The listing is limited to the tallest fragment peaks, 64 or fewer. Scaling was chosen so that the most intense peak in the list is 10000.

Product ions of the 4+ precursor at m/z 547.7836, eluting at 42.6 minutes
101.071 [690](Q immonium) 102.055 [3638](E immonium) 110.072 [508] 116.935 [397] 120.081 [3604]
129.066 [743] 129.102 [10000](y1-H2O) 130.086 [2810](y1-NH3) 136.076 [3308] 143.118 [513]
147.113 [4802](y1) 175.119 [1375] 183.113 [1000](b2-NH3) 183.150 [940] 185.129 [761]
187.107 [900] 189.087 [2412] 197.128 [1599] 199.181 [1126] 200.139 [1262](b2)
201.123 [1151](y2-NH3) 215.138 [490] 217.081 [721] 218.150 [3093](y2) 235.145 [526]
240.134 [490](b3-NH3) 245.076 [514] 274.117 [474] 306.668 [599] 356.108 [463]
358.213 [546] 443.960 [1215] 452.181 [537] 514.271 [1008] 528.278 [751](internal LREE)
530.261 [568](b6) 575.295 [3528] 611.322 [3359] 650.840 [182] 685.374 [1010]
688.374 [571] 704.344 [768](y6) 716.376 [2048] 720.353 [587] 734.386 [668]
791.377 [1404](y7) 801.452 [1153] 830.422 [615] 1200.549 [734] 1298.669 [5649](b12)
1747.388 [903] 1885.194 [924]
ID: KAGSEGQLLREEVSEEDIAK (prob. 0.90)
Modifications: none; Chemical formula: C91H154N26O36; Mass error: +1.5 ppm; Backbone bonds with an ion: 7 of 19; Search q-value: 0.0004; Source protein: Chaperone protein ClpB (clpB, A0AAE6ITN5); Residues whose order the peaks leave open: K1-A2, G3-G6, Q7-E12, E15-I18

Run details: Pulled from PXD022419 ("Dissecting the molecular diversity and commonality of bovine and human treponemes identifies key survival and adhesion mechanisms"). Experimental condition: material: cell pellet. The digest was prepared with trypsin. Spectra were acquired on Q Exactive.